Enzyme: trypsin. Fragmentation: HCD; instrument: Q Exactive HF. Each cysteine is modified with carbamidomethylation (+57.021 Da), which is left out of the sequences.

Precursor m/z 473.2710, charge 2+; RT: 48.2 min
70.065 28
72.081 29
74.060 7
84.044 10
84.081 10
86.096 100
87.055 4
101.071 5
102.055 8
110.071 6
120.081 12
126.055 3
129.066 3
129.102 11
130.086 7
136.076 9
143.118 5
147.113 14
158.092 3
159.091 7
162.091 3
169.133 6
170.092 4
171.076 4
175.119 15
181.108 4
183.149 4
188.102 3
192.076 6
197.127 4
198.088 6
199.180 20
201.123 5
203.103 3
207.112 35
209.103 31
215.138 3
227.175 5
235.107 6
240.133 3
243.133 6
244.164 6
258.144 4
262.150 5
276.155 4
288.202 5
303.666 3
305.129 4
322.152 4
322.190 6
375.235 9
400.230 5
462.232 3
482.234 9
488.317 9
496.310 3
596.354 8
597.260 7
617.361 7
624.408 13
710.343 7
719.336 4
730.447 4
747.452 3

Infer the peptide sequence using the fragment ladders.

The precursor is at m/z 473.2710, its charge is 2+, and its neutral mass is 944.527 Da.

y series, reading in from the C-terminus, initial value water plus a proton (19.018):
y1 175.119: +156.101 = R
y2 262.150: +87.031 = S
y3 375.235: +113.085 = L/I
y4 488.317: +113.082 = L/I
y5 617.361: +129.044 = E
y6 730.447: +113.086 = L/I
Subtract the last y ion from the whole peptide (MH+): 215.09 = maybe N + T, or Q + S; order not shown

The steps fix <215.09>LELLSR, where a mass stands for residues that they leave open. Each L may be isoleucine.

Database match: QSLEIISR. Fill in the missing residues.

QS weighs 215.091, for the gap of 215.09.
Its calculated mass is 944.529 Da, and the precursor gives 944.527.

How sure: high, 95%
Peaks accounted for:
* 84.04 = E-H2O immonium
* 86.10 = L/I immonium
* 101.07 = a1
* 102.06 = E immonium
* 158.09 = y1-NH3
* 175.12 = y1
* 188.10 = a2
* 198.09 = b2-H2O
* 262.15 = y2
* 375.24 = y3
* 488.32 = y4
* 617.36 = y5
* 730.45 = y6